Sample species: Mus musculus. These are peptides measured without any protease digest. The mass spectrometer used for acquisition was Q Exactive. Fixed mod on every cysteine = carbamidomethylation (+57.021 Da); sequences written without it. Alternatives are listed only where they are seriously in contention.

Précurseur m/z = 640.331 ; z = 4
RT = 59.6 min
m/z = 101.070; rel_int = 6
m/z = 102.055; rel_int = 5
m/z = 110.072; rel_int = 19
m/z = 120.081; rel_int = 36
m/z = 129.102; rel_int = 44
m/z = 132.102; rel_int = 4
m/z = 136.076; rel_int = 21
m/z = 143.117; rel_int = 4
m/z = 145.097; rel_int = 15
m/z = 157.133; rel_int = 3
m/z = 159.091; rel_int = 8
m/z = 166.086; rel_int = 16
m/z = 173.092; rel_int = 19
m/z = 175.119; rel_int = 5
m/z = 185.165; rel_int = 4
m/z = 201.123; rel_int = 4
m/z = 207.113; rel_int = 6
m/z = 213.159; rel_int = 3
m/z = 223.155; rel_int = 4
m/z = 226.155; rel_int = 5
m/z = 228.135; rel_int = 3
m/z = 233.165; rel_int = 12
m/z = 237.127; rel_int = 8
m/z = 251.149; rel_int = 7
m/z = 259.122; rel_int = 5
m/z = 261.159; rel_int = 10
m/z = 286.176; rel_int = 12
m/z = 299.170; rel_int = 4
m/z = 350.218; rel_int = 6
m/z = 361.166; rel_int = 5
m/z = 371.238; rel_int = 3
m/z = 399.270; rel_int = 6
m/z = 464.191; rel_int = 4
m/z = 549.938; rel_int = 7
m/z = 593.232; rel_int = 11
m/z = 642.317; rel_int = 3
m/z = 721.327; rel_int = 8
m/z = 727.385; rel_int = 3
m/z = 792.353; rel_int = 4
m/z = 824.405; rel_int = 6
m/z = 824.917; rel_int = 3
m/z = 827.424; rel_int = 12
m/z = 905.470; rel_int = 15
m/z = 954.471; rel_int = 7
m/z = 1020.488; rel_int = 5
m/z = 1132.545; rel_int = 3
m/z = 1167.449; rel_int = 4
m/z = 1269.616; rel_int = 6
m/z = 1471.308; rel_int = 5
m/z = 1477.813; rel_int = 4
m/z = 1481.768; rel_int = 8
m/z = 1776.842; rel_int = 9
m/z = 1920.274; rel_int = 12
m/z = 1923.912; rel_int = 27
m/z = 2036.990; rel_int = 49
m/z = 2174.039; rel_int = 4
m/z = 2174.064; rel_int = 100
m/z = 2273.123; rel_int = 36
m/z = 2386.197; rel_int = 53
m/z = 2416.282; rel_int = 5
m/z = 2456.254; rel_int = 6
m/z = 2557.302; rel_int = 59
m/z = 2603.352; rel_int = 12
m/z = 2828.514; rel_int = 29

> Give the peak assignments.
2174.064: y16; 2386.197: y18; 2036.990: y15; 120.081: imm F; 2273.123: y17; 1923.912: y14; 173.092: b2; 110.072: imm H; 145.097: a2; 286.176: b3; 233.165: int LF-CO; 827.424: b13 2+; 593.232: y4; 261.159: int LF; 1776.842: y13; 721.327: y5; 159.091: imm W; 549.938: y12 3+; 251.149: int HL; 350.218: int IVH; 824.405: y12 2+; 102.055: imm E; 361.166: y5 2+; 175.119: y1; 223.155: int HL-CO; 464.191: y3; 185.165: int IV-CO; 213.159: int IV

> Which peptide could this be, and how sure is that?
TAIVHLFEWRWVDIAKECER
Probability correct: 99%
Could also be: none

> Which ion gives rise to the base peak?
The ion y16 accounts for m/z 2174.064: the last 16 residues (HLFEWRWVDIAKECER), charge 1+.

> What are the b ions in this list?
b2, b3 and b13.